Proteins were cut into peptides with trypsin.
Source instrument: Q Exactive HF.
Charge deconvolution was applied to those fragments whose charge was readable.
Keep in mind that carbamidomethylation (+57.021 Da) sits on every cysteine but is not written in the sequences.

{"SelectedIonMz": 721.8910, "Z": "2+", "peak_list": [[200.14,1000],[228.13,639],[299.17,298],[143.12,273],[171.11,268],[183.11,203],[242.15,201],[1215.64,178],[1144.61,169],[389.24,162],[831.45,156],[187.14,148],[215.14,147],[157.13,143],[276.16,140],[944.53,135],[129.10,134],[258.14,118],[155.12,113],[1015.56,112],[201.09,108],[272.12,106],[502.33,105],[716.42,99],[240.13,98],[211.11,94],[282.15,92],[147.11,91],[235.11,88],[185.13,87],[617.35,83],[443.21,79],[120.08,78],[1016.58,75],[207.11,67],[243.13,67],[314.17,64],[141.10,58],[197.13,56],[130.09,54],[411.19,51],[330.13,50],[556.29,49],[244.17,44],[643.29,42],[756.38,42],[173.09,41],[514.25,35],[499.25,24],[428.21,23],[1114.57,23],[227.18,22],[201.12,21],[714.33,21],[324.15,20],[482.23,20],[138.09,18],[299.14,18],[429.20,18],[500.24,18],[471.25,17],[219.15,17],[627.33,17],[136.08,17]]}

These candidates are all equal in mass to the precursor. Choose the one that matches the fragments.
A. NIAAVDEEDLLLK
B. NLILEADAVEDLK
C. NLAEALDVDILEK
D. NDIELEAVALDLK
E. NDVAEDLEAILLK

NLAEALDVDILEK, candidate C. Series b and y, matched ions: 5 for A, 3 for B, 15 for C, 2 for D and 1 for E.

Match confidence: 99%
Fragment matches: a_2 at 200.14 | b_2 at 228.13 | b_3 at 299.17 | y_11 at 1215.64 | y_10 at 1144.61 | y_3 at 389.24 | y_7 at 831.45 | LE-CO internal at 215.14 | LA-CO internal at 157.13 | y_2 at 276.16 | y_8 at 944.53 | y_1-H2O at 129.10 | y_2-H2O at 258.14 | y_9 at 1015.56 | AE internal at 201.09 | AEA internal at 272.12 | y_4 at 502.33 | y_6 at 716.42 | b_2-NH3 at 211.11 | b_3-NH3 at 282.15 | y_1 at 147.11 | LA internal at 185.13 | y_5 at 617.35 | LDVD internal at 443.21 | LE internal at 243.13 | LAE internal at 314.17 | y_1-NH3 at 130.09 | b_4-NH3 at 411.19 | DVD internal at 330.13 | AE-CO internal at 173.09 | b_5 at 499.25 | b_4 at 428.21 | IL internal at 227.18 | b_5-NH3 at 482.23 | EALD internal at 429.20